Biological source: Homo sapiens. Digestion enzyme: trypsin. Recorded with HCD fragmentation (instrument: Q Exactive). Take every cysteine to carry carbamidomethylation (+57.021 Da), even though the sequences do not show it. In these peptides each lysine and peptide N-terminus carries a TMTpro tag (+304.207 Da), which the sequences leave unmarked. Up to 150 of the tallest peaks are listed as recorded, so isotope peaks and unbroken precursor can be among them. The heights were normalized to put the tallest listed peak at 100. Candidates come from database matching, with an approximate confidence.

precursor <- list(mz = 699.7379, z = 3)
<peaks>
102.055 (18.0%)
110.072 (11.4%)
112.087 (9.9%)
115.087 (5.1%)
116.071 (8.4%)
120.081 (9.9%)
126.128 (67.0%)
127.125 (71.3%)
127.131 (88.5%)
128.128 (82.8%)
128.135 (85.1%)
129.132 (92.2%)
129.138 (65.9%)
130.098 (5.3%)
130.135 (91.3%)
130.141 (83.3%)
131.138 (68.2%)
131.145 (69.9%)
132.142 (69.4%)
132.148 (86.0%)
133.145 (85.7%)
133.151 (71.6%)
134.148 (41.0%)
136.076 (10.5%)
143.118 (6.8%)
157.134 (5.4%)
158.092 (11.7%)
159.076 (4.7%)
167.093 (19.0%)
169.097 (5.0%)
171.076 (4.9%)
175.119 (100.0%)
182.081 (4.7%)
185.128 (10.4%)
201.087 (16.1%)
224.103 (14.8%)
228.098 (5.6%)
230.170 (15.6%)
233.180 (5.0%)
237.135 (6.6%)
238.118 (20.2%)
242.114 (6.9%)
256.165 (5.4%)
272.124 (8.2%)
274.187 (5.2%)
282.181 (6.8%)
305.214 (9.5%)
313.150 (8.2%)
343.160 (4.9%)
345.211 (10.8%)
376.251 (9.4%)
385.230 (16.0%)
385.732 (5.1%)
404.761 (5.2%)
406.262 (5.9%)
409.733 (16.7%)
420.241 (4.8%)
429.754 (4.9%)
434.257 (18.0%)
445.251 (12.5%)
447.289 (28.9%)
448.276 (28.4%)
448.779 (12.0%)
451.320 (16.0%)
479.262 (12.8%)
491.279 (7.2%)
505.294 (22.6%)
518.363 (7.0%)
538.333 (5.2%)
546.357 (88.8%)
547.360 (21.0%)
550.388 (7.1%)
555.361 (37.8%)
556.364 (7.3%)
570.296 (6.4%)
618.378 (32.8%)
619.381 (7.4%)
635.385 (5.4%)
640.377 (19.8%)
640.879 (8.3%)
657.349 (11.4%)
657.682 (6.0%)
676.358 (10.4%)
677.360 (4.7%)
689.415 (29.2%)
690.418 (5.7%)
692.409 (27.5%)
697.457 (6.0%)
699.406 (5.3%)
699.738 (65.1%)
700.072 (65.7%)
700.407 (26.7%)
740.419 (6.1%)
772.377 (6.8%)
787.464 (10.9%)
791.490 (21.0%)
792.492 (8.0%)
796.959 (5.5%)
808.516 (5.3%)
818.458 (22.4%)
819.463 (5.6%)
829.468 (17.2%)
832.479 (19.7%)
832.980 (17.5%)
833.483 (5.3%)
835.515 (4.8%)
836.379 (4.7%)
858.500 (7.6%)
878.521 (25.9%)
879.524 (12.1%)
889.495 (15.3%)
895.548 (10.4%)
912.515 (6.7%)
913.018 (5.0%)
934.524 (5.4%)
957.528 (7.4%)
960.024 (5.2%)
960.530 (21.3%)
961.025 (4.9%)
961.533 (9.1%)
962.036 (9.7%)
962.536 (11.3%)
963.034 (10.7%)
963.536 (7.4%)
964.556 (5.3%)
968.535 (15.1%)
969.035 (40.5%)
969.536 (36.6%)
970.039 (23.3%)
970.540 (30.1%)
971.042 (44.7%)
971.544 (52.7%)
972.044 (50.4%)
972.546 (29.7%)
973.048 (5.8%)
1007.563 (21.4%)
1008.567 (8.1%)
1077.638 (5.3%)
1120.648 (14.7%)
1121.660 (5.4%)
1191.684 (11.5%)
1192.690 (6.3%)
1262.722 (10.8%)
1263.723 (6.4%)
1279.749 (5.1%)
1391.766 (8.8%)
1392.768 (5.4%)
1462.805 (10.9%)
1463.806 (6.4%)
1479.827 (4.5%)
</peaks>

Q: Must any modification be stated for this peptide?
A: No, nothing to report.

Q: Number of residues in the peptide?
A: Its length is 17 residues.

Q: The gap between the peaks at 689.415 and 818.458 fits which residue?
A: Subtraction gives 129.043, which matches the residue mass of glutamate (E) (129.043).

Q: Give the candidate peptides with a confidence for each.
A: EALAEAALESPRPALVR
How sure: 99%

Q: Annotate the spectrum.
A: Imm-E (102.055), Imm-R-NH3 (112.087), reporter (126.128), reporter (127.125), reporter (127.131), reporter (128.128), reporter (128.135), reporter (129.132), reporter (129.138), reporter (130.135), reporter (130.141), reporter (131.138), reporter (131.145), reporter (132.142), reporter (132.148), reporter (133.145), reporter (133.151), reporter (134.148), AL-CO internal (157.134), y1-NH3+ (158.092), PA internal (169.097), y1+ (175.119), AL internal (185.128), AE internal (201.087), ALA internal (256.165), AEA internal (272.124), y2+ (274.187), PAL internal (282.181), tag ion (305.214), AEAA internal (343.160), y7++ (404.761), a1+ (406.262), b1+ (434.257), y8++ (448.276), y8++ M+1 (448.779), b2+ (505.294), y5-NH3+ (538.333), y5+ (555.361), y5+ M+1 (556.364), b3+ (618.378), b3+ M+1 (619.381), y12++ (640.377), y12++ M+1 (640.879), b4+ (689.415), b4+ M+1 (690.418), precursor+++ (699.738), precursor+++ M+1 (700.072), precursor+++ M+2 (700.407), y14++ (740.419), y7-NH3+ (791.490), y7-NH3+ M+1 (792.492), y15++ (796.959), y7+ (808.516), b5+ (818.458), b5+ M+1 (819.463), y16++ (832.479), y16++ M+1 (832.980), y16++ M+2 (833.483), y8-NH3+ (878.521), y8-NH3+ M+1 (879.524), b6+ (889.495), y8+ (895.548), b15++ (912.515), b15++ M+1 (913.018), b7+ (960.530), b7+ M+1 (961.533), y9-NH3+ (1007.563), y9-NH3+ M+1 (1008.567), y10-NH3+ (1120.648), y10-NH3+ M+1 (1121.660), y11-NH3+ (1191.684), y11-NH3+ M+1 (1192.690), y12-NH3+ (1262.722), y12-NH3+ M+1 (1263.723), y12+ (1279.749), y13-NH3+ (1391.766), y13-NH3+ M+1 (1392.768), y14-NH3+ (1462.805), y14-NH3+ M+1 (1463.806), y14+ (1479.827)

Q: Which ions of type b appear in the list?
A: b1, b2, b3, b4, b5, b6, b7 and b15.

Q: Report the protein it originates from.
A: Na(+)/H(+) exchange regulatory cofactor NHE-RF1 (NHERF1, O14745), residues 271 to 287.